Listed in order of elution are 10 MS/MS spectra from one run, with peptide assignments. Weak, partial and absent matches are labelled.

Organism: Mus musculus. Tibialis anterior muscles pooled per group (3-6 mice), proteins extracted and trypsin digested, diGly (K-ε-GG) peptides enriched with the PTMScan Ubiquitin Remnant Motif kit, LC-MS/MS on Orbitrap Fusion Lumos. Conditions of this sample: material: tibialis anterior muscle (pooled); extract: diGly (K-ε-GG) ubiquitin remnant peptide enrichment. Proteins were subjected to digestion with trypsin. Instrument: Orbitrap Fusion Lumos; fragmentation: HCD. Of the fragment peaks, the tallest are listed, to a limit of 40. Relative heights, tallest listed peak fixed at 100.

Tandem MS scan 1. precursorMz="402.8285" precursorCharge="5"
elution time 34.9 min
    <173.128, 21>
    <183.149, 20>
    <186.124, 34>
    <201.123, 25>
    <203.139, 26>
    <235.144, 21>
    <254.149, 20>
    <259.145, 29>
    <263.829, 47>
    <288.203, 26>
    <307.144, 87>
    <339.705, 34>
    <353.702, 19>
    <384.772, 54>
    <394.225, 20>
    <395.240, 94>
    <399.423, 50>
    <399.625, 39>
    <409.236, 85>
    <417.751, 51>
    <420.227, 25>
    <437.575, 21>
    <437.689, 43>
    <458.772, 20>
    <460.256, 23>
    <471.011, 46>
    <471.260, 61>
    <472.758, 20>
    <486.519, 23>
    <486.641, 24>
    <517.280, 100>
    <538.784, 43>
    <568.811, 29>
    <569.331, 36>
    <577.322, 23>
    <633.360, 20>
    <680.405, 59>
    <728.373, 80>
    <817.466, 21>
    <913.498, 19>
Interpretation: KLRVEAHVYGKPNPIC(cam)K as its M+1 isotope
Reliability: 99%
Annotation:
    <173.128, 21> [unknown]
    <183.149, 20> [unknown]
    <186.124, 34> [int(GK)]
    <201.123, 25> [unknown]
    <203.139, 26> [unknown]
    <235.144, 21> [unknown]
    <254.149, 20> [unknown]
    <259.145, 29> [y4++]
    <263.829, 47> [unknown]
    <288.203, 26> [unknown]
    <307.144, 87> [y2+]
    <339.705, 34> [unknown]
    <353.702, 19> [unknown]
    <384.772, 54> [unknown]
    <394.225, 20> [unknown]
    <395.240, 94> [unknown]
    <399.423, 50> [unknown]
    <399.625, 39> [unknown]
    <409.236, 85> [b7-NH3++]
    <417.751, 51> [b7++]
    <420.227, 25> [y3+]
    <437.575, 21> [unknown]
    <437.689, 43> [unknown]
    <458.772, 20> [b8-NH3++]
    <460.256, 23> [unknown]
    <471.011, 46> [unknown]
    <471.260, 61> [unknown]
    <472.758, 20> [unknown]
    <486.519, 23> [unknown]
    <486.641, 24> [unknown]
    <517.280, 100> [y4+]
    <538.784, 43> [y9++]
    <568.811, 29> [b10-NH3++]
    <569.331, 36> [unknown]
    <577.322, 23> [b10++]
    <633.360, 20> [unknown]
    <680.405, 59> [b6-NH3+]
    <728.373, 80> [y6+]
    <817.466, 21> [b7-NH3+]
    <913.498, 19> [y8+]

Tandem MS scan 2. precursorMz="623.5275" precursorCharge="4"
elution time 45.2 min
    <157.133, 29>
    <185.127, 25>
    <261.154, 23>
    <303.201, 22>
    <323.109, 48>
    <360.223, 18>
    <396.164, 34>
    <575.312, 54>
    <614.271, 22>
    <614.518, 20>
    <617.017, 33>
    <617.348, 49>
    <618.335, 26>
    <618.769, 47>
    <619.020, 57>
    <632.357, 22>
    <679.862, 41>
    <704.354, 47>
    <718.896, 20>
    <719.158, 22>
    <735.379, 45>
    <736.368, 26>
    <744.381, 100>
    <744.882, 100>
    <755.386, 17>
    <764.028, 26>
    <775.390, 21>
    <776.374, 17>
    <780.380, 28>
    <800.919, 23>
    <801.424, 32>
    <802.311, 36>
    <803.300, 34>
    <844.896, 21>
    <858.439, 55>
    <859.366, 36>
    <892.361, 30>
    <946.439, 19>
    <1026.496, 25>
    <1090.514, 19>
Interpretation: IQHELEEAEERADIAESQVNK plus an iron(III) ion in place of three protons (+52.911 Da), site not determined
Reliability: 20%
Other possibilities: LQHELEEAEERADIAESQVNK and an iron(III) ion in place of three protons (+52.911 Da), position not fixed by the fragments - 20%; another sequence or form - 60%
Annotation (best match):
    <157.133, 29> [unknown]
    <185.127, 25> [unknown]
    <261.154, 23> [y2+]
    <303.201, 22> [unknown]
    <323.109, 48> [unknown]
    <360.223, 18> [y3+]
    <396.164, 34> [unknown]
    <575.312, 54> [y5+]
    <614.271, 22> [unknown]
    <614.518, 20> [unknown]
    <617.017, 33> [unknown]
    <617.348, 49> [unknown]
    <618.335, 26> [unknown]
    <618.769, 47> [unknown]
    <619.020, 57> [prec-H2O++++]
    <632.357, 22> [unknown]
    <679.862, 41> [unknown]
    <704.354, 47> [y6+]
    <718.896, 20> [unknown]
    <719.158, 22> [unknown]
    <735.379, 45> [unknown]
    <736.368, 26> [unknown]
    <744.381, 100> [unknown]
    <744.882, 100> [unknown]
    <755.386, 17> [unknown]
    <764.028, 26> [unknown]
    <775.390, 21> [y7+]
    <776.374, 17> [unknown]
    <780.380, 28> [y14++]
    <800.919, 23> [unknown]
    <801.424, 32> [unknown]
    <802.311, 36> [b13++]
    <803.300, 34> [unknown]
    <844.896, 21> [y15++]
    <858.439, 55> [unknown]
    <859.366, 36> [unknown]
    <892.361, 30> [unknown]
    <946.439, 19> [unknown]
    <1026.496, 25> [unknown]
    <1090.514, 19> [unknown]

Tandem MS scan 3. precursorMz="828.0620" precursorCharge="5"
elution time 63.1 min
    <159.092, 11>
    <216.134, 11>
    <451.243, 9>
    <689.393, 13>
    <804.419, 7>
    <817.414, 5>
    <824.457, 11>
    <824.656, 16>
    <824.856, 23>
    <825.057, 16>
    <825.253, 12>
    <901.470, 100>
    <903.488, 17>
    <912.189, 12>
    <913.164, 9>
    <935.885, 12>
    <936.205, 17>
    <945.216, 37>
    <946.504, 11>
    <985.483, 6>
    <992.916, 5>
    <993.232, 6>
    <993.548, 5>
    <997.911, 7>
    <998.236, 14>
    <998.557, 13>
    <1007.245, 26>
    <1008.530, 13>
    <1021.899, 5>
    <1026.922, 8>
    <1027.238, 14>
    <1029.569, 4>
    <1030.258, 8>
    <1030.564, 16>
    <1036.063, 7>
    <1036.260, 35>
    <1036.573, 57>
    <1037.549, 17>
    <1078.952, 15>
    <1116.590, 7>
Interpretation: QTHIVRAGVSIRLFIAYQGRPTPTAVWSKPDSNLSIR as its M+1 isotope
Reliability: 60%
Other possibilities: another sequence or form - 40%
Annotation:
    <159.092, 11> [immonium W]
    <216.134, 11> [int(SK)]
    <451.243, 9> [y8++]
    <689.393, 13> [y6+]
    <804.419, 7> [y7+]
    <817.414, 5> [unknown]
    <824.457, 11> [prec-NH3^5]
    <824.656, 16> [prec-NH3^5 13C]
    <824.856, 23> [prec-NH3^5 13C2]
    <825.057, 16> [prec-NH3^5 13C3]
    <825.253, 12> [unknown]
    <901.470, 100> [y8+]
    <903.488, 17> [unknown]
    <912.189, 12> [b25+++]
    <913.164, 9> [unknown]
    <935.885, 12> [unknown]
    <936.205, 17> [unknown]
    <945.216, 37> [b26+++]
    <946.504, 11> [unknown]
    <985.483, 6> [unknown]
    <992.916, 5> [unknown]
    <993.232, 6> [unknown]
    <993.548, 5> [unknown]
    <997.911, 7> [unknown]
    <998.236, 14> [unknown]
    <998.557, 13> [unknown]
    <1007.245, 26> [b27+++]
    <1008.530, 13> [unknown]
    <1021.899, 5> [unknown]
    <1026.922, 8> [unknown]
    <1027.238, 14> [unknown]
    <1029.569, 4> [y9+]
    <1030.258, 8> [unknown]
    <1030.564, 16> [y9+ 13C]
    <1036.063, 7> [unknown]
    <1036.260, 35> [b28+++]
    <1036.573, 57> [unknown]
    <1037.549, 17> [unknown]
    <1078.952, 15> [b29+++]
    <1116.590, 7> [y10+]

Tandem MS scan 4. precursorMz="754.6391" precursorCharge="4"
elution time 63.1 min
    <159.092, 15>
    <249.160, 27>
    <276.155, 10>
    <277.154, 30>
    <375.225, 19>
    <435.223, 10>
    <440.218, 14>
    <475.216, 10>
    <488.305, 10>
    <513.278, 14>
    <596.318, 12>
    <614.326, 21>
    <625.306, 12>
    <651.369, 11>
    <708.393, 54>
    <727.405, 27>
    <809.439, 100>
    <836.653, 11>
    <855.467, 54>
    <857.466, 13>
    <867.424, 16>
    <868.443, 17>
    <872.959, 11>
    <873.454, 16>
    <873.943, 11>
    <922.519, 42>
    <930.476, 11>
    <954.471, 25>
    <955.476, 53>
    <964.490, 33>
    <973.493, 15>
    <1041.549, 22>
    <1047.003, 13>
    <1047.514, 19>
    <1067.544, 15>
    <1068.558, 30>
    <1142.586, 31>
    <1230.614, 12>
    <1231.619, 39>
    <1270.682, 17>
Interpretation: RNEITLQWTKPVYDGGSM(ox)ITGYIVEK as its M+1 isotope
Reliability: 98%
Annotation:
    <159.092, 15> [immonium W]
    <249.160, 27> [int(YI-CO)]
    <276.155, 10> [y2+]
    <277.154, 30> [int(YI)]
    <375.225, 19> [y3+]
    <435.223, 10> [int(ITGY)]
    <440.218, 14> [unknown]
    <475.216, 10> [int(PVYD)]
    <488.305, 10> [y4+]
    <513.278, 14> [b4+]
    <596.318, 12> [b5-H2O+]
    <614.326, 21> [b5+]
    <625.306, 12> [unknown]
    <651.369, 11> [y5+]
    <708.393, 54> [y6+]
    <727.405, 27> [b6+]
    <809.439, 100> [y7+]
    <836.653, 11> [unknown]
    <855.467, 54> [b7+]
    <857.466, 13> [unknown]
    <867.424, 16> [unknown]
    <868.443, 17> [unknown]
    <872.959, 11> [b14++]
    <873.454, 16> [b14++ 13C]
    <873.943, 11> [unknown]
    <922.519, 42> [y8+]
    <930.476, 11> [unknown]
    <954.471, 25> [unknown]
    <955.476, 53> [unknown]
    <964.490, 33> [b17-H2O++]
    <973.493, 15> [b17++]
    <1041.549, 22> [b8+]
    <1047.003, 13> [b18++]
    <1047.514, 19> [unknown]
    <1067.544, 15> [unknown]
    <1068.558, 30> [unknown]
    <1142.586, 31> [b9+]
    <1230.614, 12> [unknown]
    <1231.619, 39> [unknown]
    <1270.682, 17> [b10+]

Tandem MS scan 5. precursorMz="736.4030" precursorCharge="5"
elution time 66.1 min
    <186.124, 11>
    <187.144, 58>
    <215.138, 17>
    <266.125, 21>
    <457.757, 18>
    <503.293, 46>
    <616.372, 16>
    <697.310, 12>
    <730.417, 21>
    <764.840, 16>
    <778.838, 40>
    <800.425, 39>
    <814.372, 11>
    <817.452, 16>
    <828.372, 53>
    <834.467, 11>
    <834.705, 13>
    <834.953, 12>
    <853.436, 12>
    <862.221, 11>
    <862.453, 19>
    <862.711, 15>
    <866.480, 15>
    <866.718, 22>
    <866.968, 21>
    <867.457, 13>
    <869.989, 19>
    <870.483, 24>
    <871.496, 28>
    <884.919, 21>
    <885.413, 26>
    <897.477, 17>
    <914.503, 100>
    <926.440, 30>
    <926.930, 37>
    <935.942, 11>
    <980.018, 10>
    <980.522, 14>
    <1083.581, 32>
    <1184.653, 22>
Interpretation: TLEGM(ox)GAVHALRGEVVSIKIPFSGKPDPVITWQK as its M+1 isotope
Reliability: 60%
Other possibilities: another sequence or form - 40%
Annotation:
    <186.124, 11> [unknown]
    <187.144, 58> [a2+]
    <215.138, 17> [b2+]
    <266.125, 21> [unknown]
    <457.757, 18> [unknown]
    <503.293, 46> [unknown]
    <616.372, 16> [unknown]
    <697.310, 12> [unknown]
    <730.417, 21> [unknown]
    <764.840, 16> [unknown]
    <778.838, 40> [unknown]
    <800.425, 39> [y14++]
    <814.372, 11> [unknown]
    <817.452, 16> [unknown]
    <828.372, 53> [unknown]
    <834.467, 11> [unknown]
    <834.705, 13> [unknown]
    <834.953, 12> [unknown]
    <853.436, 12> [b17-H2O++]
    <862.221, 11> [unknown]
    <862.453, 19> [b17++]
    <862.711, 15> [unknown]
    <866.480, 15> [unknown]
    <866.718, 22> [unknown]
    <866.968, 21> [unknown]
    <867.457, 13> [unknown]
    <869.989, 19> [unknown]
    <870.483, 24> [unknown]
    <871.496, 28> [y7+]
    <884.919, 21> [unknown]
    <885.413, 26> [unknown]
    <897.477, 17> [unknown]
    <914.503, 100> [unknown]
    <926.440, 30> [unknown]
    <926.930, 37> [unknown]
    <935.942, 11> [unknown]
    <980.018, 10> [unknown]
    <980.522, 14> [unknown]
    <1083.581, 32> [y9+]
    <1184.653, 22> [y21++]

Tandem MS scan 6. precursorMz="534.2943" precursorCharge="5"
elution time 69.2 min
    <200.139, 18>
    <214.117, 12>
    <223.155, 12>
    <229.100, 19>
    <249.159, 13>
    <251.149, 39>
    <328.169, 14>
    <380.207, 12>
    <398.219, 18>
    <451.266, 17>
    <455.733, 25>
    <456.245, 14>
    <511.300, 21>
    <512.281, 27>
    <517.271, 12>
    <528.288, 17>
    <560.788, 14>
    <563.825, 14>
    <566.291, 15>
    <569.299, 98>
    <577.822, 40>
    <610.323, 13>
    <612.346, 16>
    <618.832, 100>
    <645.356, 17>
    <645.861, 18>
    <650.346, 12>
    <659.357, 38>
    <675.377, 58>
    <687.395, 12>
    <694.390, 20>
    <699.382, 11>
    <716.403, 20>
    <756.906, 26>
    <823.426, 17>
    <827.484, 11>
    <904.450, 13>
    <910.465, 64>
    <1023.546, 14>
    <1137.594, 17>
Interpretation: HLFLTSKPMVYLVNLSEKDYIR as its M+1 isotope
Reliability: 99%
Annotation:
    <200.139, 18> [unknown]
    <214.117, 12> [int(VN)]
    <223.155, 12> [a2+]
    <229.100, 19> [int(PM)]
    <249.159, 13> [unknown]
    <251.149, 39> [b2+]
    <328.169, 14> [int(PMV)]
    <380.207, 12> [b3-H2O+]
    <398.219, 18> [b3+]
    <451.266, 17> [y3+]
    <455.733, 25> [y7++]
    <456.245, 14> [unknown]
    <511.300, 21> [b4+]
    <512.281, 27> [y8++]
    <517.271, 12> [unknown]
    <528.288, 17> [b9++]
    <560.788, 14> [y9-NH3++]
    <563.825, 14> [unknown]
    <566.291, 15> [y4+]
    <569.299, 98> [y9++]
    <577.822, 40> [b10++]
    <610.323, 13> [y10-NH3++]
    <612.346, 16> [b5+]
    <618.832, 100> [y10++]
    <645.356, 17> [unknown]
    <645.861, 18> [unknown]
    <650.346, 12> [b11-H2O++]
    <659.357, 38> [b11++]
    <675.377, 58> [y11++]
    <687.395, 12> [unknown]
    <694.390, 20> [y5+]
    <699.382, 11> [b6+]
    <716.403, 20> [unknown]
    <756.906, 26> [y12++]
    <823.426, 17> [y6+]
    <827.484, 11> [b7+]
    <904.450, 13> [unknown]
    <910.465, 64> [y7+]
    <1023.546, 14> [y8+]
    <1137.594, 17> [y9+]

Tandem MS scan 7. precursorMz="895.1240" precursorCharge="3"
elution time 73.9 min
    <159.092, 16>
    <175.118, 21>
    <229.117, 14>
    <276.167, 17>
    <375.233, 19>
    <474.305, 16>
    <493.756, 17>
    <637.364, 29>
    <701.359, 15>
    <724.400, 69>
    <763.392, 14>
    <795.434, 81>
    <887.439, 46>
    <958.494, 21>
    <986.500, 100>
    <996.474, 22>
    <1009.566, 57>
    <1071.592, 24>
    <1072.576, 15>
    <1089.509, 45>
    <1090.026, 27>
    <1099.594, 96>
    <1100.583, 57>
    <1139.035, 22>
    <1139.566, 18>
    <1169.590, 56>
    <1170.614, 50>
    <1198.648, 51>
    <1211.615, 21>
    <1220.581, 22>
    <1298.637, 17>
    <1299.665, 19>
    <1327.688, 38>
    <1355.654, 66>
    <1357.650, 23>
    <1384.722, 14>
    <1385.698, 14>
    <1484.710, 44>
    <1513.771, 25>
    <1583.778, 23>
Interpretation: ETSRLNWVIVEGEC(cam)LTASYVVTR as its M+1 isotope
Reliability: 99%
Annotation:
    <159.092, 16> [immonium W]
    <175.118, 21> [y1+]
    <229.117, 14> [int(VE)]
    <276.167, 17> [y2+]
    <375.233, 19> [y3+]
    <474.305, 16> [y4+]
    <493.756, 17> [b8++]
    <637.364, 29> [y5+]
    <701.359, 15> [b6+]
    <724.400, 69> [y6+]
    <763.392, 14> [unknown]
    <795.434, 81> [y7+]
    <887.439, 46> [b7+]
    <958.494, 21> [unknown]
    <986.500, 100> [b8+]
    <996.474, 22> [unknown]
    <1009.566, 57> [y9+]
    <1071.592, 24> [a9+]
    <1072.576, 15> [unknown]
    <1089.509, 45> [unknown]
    <1090.026, 27> [unknown]
    <1099.594, 96> [b9+]
    <1100.583, 57> [unknown]
    <1139.035, 22> [unknown]
    <1139.566, 18> [unknown]
    <1169.590, 56> [y10+]
    <1170.614, 50> [unknown]
    <1198.648, 51> [b10+]
    <1211.615, 21> [unknown]
    <1220.581, 22> [unknown]
    <1298.637, 17> [y11+]
    <1299.665, 19> [unknown]
    <1327.688, 38> [b11+]
    <1355.654, 66> [y12+]
    <1357.650, 23> [unknown]
    <1384.722, 14> [b12+]
    <1385.698, 14> [unknown]
    <1484.710, 44> [y13+]
    <1513.771, 25> [b13+]
    <1583.778, 23> [y14+]

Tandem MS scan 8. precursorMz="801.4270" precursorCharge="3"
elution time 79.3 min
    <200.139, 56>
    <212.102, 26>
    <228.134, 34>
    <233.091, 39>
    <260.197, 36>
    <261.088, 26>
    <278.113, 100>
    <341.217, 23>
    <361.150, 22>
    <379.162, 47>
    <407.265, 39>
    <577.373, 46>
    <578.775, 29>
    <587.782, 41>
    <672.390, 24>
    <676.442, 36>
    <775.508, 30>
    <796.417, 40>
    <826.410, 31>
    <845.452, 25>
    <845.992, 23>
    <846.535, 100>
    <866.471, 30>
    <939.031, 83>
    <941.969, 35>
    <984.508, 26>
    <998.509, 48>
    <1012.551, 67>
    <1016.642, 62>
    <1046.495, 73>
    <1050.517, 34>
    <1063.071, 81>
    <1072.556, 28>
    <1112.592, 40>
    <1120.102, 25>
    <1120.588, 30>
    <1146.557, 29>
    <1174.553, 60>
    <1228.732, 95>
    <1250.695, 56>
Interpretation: YNTFGEALKQPDGIAVVGIFLK with a sodium ion in place of a proton (+21.982 Da) (unlocalised)
Reliability: 90%
Annotation:
    <200.139, 56> [unknown]
    <212.102, 26> [unknown]
    <228.134, 34> [unknown]
    <233.091, 39> [unknown]
    <260.197, 36> [y2+]
    <261.088, 26> [b2-NH3+]
    <278.113, 100> [b2+]
    <341.217, 23> [int(GIAV)]
    <361.150, 22> [b3-H2O+]
    <379.162, 47> [b3+]
    <407.265, 39> [y3+]
    <577.373, 46> [y5+]
    <578.775, 29> [b10-H2O++]
    <587.782, 41> [b10++]
    <672.390, 24> [unknown]
    <676.442, 36> [y6+]
    <775.508, 30> [y7+]
    <796.417, 40> [unknown]
    <826.410, 31> [unknown]
    <845.452, 25> [unknown]
    <845.992, 23> [unknown]
    <846.535, 100> [y8+]
    <866.471, 30> [unknown]
    <939.031, 83> [y18++]
    <941.969, 35> [b18++]
    <984.508, 26> [unknown]
    <998.509, 48> [b19++]
    <1012.551, 67> [y19++]
    <1016.642, 62> [y10+]
    <1046.495, 73> [b9+]
    <1050.517, 34> [unknown]
    <1063.071, 81> [y20++]
    <1072.556, 28> [unknown]
    <1112.592, 40> [unknown]
    <1120.102, 25> [y21++]
    <1120.588, 30> [unknown]
    <1146.557, 29> [a10+]
    <1174.553, 60> [b10+]
    <1228.732, 95> [y12+]
    <1250.695, 56> [unknown]

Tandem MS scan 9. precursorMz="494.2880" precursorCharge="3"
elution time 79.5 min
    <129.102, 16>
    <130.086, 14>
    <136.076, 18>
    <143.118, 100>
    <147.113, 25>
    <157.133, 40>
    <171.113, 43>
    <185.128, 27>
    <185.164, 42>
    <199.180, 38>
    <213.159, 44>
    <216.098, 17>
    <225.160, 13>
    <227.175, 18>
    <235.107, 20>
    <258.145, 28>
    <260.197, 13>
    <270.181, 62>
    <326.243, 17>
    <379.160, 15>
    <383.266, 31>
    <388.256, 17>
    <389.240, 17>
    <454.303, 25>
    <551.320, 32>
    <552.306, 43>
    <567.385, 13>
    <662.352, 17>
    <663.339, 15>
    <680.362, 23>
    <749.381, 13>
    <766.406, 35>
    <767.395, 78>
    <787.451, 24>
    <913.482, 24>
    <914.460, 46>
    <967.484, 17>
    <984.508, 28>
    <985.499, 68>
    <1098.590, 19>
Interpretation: GLVLIAFSQYLQ(deam)K
Reliability: 75%
Other possibilities: GLVLIAFSQ(deam)YLQK - 15%
Annotation (best match):
    <129.102, 16> [y1-H2O+]
    <130.086, 14> [y1-NH3+]
    <136.076, 18> [immonium Y]
    <143.118, 100> [a2+]
    <147.113, 25> [y1+]
    <157.133, 40> [int(IA-CO)]
    <171.113, 43> [b2+]
    <185.128, 27> [int(IA)]
    <185.164, 42> [int(LV-CO)]
    <199.180, 38> [int(LI-CO)]
    <213.159, 44> [int(LV)]
    <216.098, 17> [int(SQ)]
    <225.160, 13> [unknown]
    <227.175, 18> [int(LI)]
    <235.107, 20> [int(FS)]
    <258.145, 28> [y2-H2O+]
    <260.197, 13> [unknown]
    <270.181, 62> [b3+]
    <326.243, 17> [int(LVL)]
    <379.160, 15> [int(SQY)]
    <383.266, 31> [b4+]
    <388.256, 17> [unknown]
    <389.240, 17> [y3+]
    <454.303, 25> [unknown]
    <551.320, 32> [unknown]
    <552.306, 43> [y4+]
    <567.385, 13> [b6+]
    <662.352, 17> [unknown]
    <663.339, 15> [y5-NH3+]
    <680.362, 23> [y5+]
    <749.381, 13> [y6-H2O+]
    <766.406, 35> [unknown]
    <767.395, 78> [y6+]
    <787.451, 24> [unknown]
    <913.482, 24> [unknown]
    <914.460, 46> [y7+]
    <967.484, 17> [y8-H2O+]
    <984.508, 28> [unknown]
    <985.499, 68> [y8+]
    <1098.590, 19> [y9+]

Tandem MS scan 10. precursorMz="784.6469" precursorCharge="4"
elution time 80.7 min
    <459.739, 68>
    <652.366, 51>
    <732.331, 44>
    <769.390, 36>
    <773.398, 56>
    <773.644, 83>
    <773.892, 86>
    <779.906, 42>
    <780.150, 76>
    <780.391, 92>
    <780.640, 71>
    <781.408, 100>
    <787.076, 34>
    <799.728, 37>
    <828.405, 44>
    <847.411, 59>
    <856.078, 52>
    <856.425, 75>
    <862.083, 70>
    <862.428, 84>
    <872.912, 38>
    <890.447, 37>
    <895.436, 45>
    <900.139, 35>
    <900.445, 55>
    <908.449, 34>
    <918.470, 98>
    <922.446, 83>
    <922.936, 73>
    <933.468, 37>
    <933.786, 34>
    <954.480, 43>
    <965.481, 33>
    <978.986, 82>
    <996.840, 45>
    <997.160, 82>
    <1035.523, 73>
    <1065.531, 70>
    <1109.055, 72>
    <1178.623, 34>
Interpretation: no reliable match